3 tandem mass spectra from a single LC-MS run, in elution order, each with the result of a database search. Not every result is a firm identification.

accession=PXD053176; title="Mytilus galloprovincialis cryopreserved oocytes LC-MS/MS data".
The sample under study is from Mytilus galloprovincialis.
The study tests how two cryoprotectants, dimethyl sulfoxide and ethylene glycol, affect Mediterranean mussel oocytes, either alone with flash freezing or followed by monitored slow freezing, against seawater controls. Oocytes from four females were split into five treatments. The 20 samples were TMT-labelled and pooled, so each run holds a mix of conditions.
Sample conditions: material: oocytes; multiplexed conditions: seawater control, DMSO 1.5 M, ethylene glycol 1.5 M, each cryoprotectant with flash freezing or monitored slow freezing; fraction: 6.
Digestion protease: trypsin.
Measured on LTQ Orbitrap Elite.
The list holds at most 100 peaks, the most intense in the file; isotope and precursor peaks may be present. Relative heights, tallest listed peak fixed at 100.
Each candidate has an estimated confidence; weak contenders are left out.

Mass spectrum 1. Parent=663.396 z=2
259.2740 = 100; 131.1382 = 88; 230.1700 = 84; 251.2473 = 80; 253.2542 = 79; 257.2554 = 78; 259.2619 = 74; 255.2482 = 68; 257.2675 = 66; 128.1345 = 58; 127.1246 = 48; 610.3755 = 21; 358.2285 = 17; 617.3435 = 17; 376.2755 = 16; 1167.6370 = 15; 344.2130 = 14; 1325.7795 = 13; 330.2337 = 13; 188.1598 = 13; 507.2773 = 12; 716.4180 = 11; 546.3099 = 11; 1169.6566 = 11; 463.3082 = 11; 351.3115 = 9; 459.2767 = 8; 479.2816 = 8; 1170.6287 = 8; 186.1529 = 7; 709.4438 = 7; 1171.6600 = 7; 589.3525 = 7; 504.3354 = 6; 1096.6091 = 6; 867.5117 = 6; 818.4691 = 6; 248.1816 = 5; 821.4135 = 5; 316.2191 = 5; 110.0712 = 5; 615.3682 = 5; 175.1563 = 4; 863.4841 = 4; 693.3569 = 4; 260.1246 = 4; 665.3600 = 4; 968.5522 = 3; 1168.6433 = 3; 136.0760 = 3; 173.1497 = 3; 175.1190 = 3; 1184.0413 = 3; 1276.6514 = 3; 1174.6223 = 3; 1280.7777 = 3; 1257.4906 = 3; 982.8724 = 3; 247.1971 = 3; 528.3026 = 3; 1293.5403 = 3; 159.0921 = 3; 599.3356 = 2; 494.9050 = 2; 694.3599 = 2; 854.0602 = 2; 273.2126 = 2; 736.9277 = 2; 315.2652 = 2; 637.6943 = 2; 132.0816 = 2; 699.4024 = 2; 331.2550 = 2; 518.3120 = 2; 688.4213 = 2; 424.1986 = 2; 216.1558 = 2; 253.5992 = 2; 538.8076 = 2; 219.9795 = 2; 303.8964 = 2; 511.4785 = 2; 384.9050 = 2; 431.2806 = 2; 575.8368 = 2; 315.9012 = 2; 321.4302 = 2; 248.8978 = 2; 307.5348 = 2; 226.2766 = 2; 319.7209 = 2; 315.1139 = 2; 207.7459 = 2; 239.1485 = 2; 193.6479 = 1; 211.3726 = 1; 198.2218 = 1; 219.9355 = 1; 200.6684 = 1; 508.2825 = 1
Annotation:
y1 +K[TMT6plex]	376.28
y2 +S	463.31
y3 +F	610.38
y4 +V	709.44
y6 +SA	867.51
y7 +T	968.55
b1 +[TMT6plex]-Q	358.23
b2 +T	459.28
b3 +S	546.31
b4 +A	617.34
b5 +V	716.42
b6 +F	863.48
b3-H2O	528.30
b4-H2O	599.34
a1	330.23
a2	431.28
a3	518.31
a4	589.35
a5	688.42
p	1325.78
whole tag	230.17
reporter	127.12
reporter	128.13
reporter	131.14
Candidate sequences:
1. [TMT6plex]-QTSAVFSK[TMT6plex] (very likely)
Formula: C54[13C]8H102N12[15N]2O17 | Theoretical neutral mass: 1324.7756 Da | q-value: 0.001

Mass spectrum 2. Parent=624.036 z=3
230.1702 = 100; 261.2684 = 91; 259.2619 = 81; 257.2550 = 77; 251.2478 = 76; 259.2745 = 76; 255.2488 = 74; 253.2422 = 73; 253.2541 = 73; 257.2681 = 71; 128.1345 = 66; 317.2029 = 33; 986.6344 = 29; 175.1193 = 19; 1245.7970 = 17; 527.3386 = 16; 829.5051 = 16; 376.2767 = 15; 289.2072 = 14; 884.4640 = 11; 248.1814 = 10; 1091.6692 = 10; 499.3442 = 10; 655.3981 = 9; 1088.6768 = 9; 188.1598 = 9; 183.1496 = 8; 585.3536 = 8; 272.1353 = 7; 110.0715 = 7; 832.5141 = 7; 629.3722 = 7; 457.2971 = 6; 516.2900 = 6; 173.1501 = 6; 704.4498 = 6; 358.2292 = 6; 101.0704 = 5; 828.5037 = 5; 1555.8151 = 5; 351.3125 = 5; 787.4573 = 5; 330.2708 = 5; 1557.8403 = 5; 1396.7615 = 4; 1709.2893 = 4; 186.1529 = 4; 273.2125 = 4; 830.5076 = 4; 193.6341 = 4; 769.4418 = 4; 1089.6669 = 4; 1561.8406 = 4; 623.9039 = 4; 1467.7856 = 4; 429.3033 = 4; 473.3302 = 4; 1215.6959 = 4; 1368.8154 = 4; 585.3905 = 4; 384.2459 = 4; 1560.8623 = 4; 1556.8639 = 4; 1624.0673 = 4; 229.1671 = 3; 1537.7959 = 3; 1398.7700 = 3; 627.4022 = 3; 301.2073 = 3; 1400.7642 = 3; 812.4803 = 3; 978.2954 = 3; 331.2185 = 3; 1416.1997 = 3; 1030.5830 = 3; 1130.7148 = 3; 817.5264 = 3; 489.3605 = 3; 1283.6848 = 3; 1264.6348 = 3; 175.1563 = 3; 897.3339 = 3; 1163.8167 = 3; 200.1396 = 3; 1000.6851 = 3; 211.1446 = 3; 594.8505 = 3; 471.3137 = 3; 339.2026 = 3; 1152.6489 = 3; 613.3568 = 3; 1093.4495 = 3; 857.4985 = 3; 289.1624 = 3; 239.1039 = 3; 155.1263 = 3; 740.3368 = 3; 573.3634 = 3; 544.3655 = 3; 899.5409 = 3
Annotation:
y1 +R	175.12
y2 +N	289.16
y4 +NI	516.29
y5 +I	629.37
y6 +K[TMT6plex]	986.63
y8 +NN[Deamidated]	1215.70
b1 +[TMT6plex]-S	317.20
b3 +PL	527.34
b4 +Q	655.40
b5 +N	769.44
b6 +N[Deamidated]	884.46
y2-NH3	272.14
a1	289.21
a3	499.34
a4	627.40
imm(Q)	101.07
whole tag	230.17
reporter	128.13
Candidate sequences:
1. [TMT6plex]-SPLQNN[Deamidated]K[TMT6plex]ININR (very likely)
Formula: C75[13C]8H142N22[15N]2O24 | Theoretical neutral mass: 1869.0838 Da | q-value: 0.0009

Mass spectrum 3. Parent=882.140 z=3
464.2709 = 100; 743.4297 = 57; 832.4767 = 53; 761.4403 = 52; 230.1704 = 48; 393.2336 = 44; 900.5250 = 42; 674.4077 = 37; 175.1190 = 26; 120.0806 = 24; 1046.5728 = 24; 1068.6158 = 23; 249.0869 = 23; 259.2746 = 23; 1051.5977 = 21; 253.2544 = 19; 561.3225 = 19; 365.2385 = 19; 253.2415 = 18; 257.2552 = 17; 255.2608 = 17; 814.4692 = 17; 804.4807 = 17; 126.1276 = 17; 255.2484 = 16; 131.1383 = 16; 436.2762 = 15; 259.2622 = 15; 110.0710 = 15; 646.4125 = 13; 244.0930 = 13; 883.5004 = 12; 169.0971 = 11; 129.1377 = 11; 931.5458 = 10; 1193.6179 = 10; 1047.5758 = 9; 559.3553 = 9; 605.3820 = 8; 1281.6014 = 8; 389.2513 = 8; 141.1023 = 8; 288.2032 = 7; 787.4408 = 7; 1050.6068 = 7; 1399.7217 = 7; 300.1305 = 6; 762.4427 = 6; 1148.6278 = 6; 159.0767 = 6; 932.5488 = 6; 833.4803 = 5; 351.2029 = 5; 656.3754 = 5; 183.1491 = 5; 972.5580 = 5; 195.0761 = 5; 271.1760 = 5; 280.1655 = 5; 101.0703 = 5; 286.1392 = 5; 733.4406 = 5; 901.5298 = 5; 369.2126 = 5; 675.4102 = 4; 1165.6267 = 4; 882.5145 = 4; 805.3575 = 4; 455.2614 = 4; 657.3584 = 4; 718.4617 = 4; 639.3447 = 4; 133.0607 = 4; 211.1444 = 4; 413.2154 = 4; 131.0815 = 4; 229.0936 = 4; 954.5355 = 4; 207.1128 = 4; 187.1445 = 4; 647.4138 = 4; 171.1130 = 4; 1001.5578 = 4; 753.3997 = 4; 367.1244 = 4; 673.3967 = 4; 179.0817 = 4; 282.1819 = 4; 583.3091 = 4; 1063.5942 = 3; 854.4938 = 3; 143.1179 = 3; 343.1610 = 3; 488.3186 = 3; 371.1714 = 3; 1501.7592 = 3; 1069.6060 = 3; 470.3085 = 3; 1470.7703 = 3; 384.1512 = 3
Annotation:
y1 +R	175.12
y2 +L	288.20
y3 +T	389.25
y4 +V	488.32
y5 +A	559.36
y6 +N	673.40
y7 +N	787.44
y8 +L	900.53
y10 +PA	1068.62
y11 +N[Ammonia-loss]	1165.63
y13 +SF	1399.72
y14 +A	1470.77
b1 +[TMT6plex]-Y	393.23
b2 +A	464.27
b3 +P	561.32
b4 +I	674.41
b5 +S	761.44
b6 +A	832.48
b7 +V	931.55
b8 +D	1046.57
y2-NH3	271.18
y4-H2O	470.31
y6-NH3	656.38
y9-NH3	954.54
y10-H2O	1050.61
y10-NH3	1051.60
b5-H2O	743.43
b6-H2O	814.47
a1	365.24
a2	436.28
a4	646.41
a5	733.44
a6	804.48
internal SA-CO	131.08
internal AP-CO	141.10
internal AV-CO	143.12
internal SA	159.08
internal AP	169.10
internal AV	171.11
internal PI-CO	183.15
internal N[Ammonia-loss]P	195.08
internal PI	211.14
internal NN	229.09
internal DQ	244.09
internal API	282.18
internal AVD	286.14
internal NNA	300.13
internal VDQ	343.16
internal APIS	369.21
internal ALNN	413.22
internal PISAVD	583.31
imm(Q)	101.07
imm(F)	120.08
whole tag	230.17
reporter	126.13
reporter	129.14
reporter	131.14
a4 13C	647.41
b4 13C	675.41
b5 13C	762.44
b6 13C	833.48
y8 13C	901.53
b7 13C	932.55
b8 13C	1047.58
Candidate sequences:
1. [TMT6plex]-YAPISAVDQASFN[Ammonia-loss]PALNNAVTLR (likely)
2. [TMT6plex]-YAPISAVDQ[Ammonia-loss]ASFNPALNNAVTLR (long shot)
The doubt is over which residue is modified.